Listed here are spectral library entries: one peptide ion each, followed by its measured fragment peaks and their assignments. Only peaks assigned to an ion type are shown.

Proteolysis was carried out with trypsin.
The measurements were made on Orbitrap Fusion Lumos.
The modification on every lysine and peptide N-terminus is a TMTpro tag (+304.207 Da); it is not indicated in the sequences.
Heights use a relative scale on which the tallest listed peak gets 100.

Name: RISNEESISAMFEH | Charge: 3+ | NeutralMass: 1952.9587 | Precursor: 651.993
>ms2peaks
110.071, int 32 [imm(H)]
120.081, int 23 [imm(F)]
156.076, int 75 [y1+]
267.108, int 23 [y2-H2O+]
285.119, int 12 [y2+]
305.214, int 5 [whole tag]
432.188, int 11 [y3+]
452.762, int 6 [b5++]
517.279, int 6 [b6++]
551.794, int 6 [b7-H2O++]
560.798, int 24 [b7++]
617.341, int 28 [b8++]
660.857, int 75 [b9++]
687.370, int 67 [b10-H2O++]
696.375, int 100 [b10++]
721.296, int 5 [y6+]
761.895, int 31 [b11++]
835.423, int 10 [b12++]
899.947, int 10 [b13++]
1363.745, int 7 [a10+]
1391.744, int 10 [b10+]
END
Certainty: very high

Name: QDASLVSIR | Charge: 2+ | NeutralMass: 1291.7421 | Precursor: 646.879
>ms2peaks
175.119, int 30 [y1+]
271.176, int 4 [y2-NH3+]
288.203, int 7 [y2+]
305.215, int 12 [whole tag]
358.209, int 8 [y3-NH3+]
375.235, int 9 [y3+]
405.278, int 6 [a1+]
433.274, int 10 [b1+]
474.303, int 7 [y4+]
548.300, int 30 [b2+]
587.386, int 3 [y5+]
619.337, int 8 [b3+]
637.873, int 13 [precursor-H2O++]
674.417, int 5 [y6+]
688.358, int 15 [b4-H2O+]
706.369, int 30 [b4+]
727.444, int 3 [y7-H2O+]
745.456, int 100 [y7+]
791.458, int 5 [a5+]
801.443, int 6 [b5-H2O+]
819.454, int 37 [b5+]
843.456, int 5 [y8-NH3+]
860.483, int 26 [y8+]
918.521, int 16 [b6+]
987.540, int 12 [b7-H2O+]
1005.552, int 13 [b7+]
END
Certainty: very high

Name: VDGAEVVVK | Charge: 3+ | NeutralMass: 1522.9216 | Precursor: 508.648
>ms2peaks
171.149, int 5 [int. VV-CO]
199.144, int 3 [int. VV]
201.087, int 1 [int. AE]
305.215, int 3 [whole tag]
376.288, int 2 [a1+]
404.283, int 6 [b1+]
451.320, int 56 [y1+]
519.310, int 9 [b2+]
550.388, int 56 [y2+]
576.331, int 19 [b3+]
619.371, int 5 [a4+]
647.369, int 30 [b4+]
649.457, int 19 [y3+]
748.416, int 10 [a5+]
748.519, int 2 [y4+]
758.401, int 1 [b5-H2O+]
776.410, int 100 [b5+]
847.488, int 4 [a6+]
875.478, int 30 [b6+]
974.547, int 3 [b7+]
END
Certainty: very high

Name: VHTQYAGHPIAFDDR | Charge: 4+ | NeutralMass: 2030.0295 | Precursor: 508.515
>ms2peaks
110.071, int 100 [imm(H)]
136.075, int 40 [imm(Y)]
175.119, int 44 [y1+]
183.149, int 36 [int. PI-CO]
211.143, int 10 [int. PI]
271.175, int 12 [b2++]
290.145, int 65 [y2+]
305.215, int 20 [whole tag]
312.693, int 15 [b3-H2O++]
321.699, int 15 [b3++]
376.288, int 12 [a1+]
376.723, int 18 [b4-H2O++]
385.727, int 37 [b4++]
404.283, int 54 [b1+]
417.210, int 18 [y7++]
467.258, int 19 [b5++]
502.777, int 24 [b6++]
552.239, int 20 [y4+]
623.277, int 91 [y5+]
642.386, int 8 [b3+]
736.360, int 35 [y6+]
833.414, int 59 [y7+]
1004.543, int 6 [b6+]
1061.574, int 11 [b7+]
END
Certainty: very high